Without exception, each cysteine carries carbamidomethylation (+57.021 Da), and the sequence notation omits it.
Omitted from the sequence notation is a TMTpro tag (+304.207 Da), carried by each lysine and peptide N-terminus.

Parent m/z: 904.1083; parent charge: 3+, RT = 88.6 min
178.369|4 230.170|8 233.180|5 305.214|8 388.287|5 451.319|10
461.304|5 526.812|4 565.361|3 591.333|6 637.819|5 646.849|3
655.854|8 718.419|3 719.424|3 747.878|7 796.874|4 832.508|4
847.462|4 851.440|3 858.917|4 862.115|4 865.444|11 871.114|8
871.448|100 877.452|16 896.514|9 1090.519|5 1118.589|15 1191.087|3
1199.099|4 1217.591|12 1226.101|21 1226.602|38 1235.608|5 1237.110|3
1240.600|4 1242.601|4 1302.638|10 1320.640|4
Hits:
1. GVWAERDS[Phospho]DEERPSFGGK - 98%
Modifications: phosphorylation on S8; Molecular formula: C102[13C]14H179N28[15N]4O40P; Share of listed intensity explained: 53%; Bond coverage: 10 of 17; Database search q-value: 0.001; Species: Mus musculus; Measured neutral mass: 2709.303 Da; Peptide ends: one end was not made by the enzyme; Order not fixed by the main ion series: G1-V2, W3-A4, R6-D7, S8-D9, P13-F15
Ion assignments:
178.369|4(none) 230.170|8(none) 233.180|5(none) 305.214|8(whole tag) 388.287|5(none) 451.319|10(y1)
461.304|5(b2) 526.812|4(y7^2) 565.361|3(y3) 591.333|6(y8^2) 637.819|5(none) 646.849|3(y9-18^2)
655.854|8(y9^2) 718.419|3(b4) 719.424|3(none) 747.878|7(y11-98^2) 796.874|4(y11^2) 832.508|4(none)
847.462|4(b5) 851.440|3(none) 858.917|4(b12-98^2) 862.115|4(none) 865.444|11(none) 871.114|8(none)
871.448|100(precursor-98^3) 877.452|16(none) 896.514|9(y6) 1090.519|5(none) 1118.589|15(b7) 1191.087|3(none)
1199.099|4(none) 1217.591|12(none) 1226.101|21(none) 1226.602|38(none) 1235.608|5(none) 1237.110|3(none)
1240.600|4(none) 1242.601|4(none) 1302.638|10(b9-98) 1320.640|4(none)

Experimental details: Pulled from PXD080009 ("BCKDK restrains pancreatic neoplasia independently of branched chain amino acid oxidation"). The sample derives from Mus musculus. Experimental condition: material: pancreas tissue; extract: phosphopeptide enrichment (Fe-NTA). Protease for the digest: trypsin. Which instrument and fragmentation? Orbitrap Fusion Lumos and HCD.